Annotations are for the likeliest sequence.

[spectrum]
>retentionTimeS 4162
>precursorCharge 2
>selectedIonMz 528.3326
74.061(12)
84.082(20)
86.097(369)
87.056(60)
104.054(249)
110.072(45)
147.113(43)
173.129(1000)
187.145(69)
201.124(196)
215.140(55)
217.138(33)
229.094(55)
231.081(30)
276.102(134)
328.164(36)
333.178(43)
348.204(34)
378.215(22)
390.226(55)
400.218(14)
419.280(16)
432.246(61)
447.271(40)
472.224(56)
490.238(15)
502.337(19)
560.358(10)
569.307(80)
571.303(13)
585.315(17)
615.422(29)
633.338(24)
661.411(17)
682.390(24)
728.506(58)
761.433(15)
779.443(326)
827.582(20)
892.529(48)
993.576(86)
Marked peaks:
502.337,y4
615.422,y5 +L
728.506,y6 +L
827.582,y7 +V
229.094,b2 +NN
328.164,b3 +V
87.056,a1
74.061,T immonium
86.097,L/I immonium
First choice: NNVLLLLTR [98%]
Formula: C47H86N14O13; Calculated mass: 1054.6499 Da; Error: +0.7 ppm; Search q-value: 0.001; Protein: Deoxyribodipyrimidine photo-lyase (PF3D7_0513600, Q8I0W8); Residues: 630-638; Order not shown by the fragments: L6-R9

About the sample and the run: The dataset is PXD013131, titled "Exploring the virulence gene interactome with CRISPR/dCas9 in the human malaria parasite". Organism: Plasmodium falciparum 3D7. Formaldehyde cross-linked ring-stage parasites, nuclear chromatin sonicated, anti-HA immunoprecipitation of dCas9-3HA, on-bead trypsin/LysC digestion, C18 StageTip desalting; nanoLC-MS/MS data-dependent label-free on Q Exactive HF-X. Experimental condition: strain: 3D7. Digestion enzyme: trypsin. The mass spectrometer used was Q Exactive HF-X, with HCD as the fragmentation method.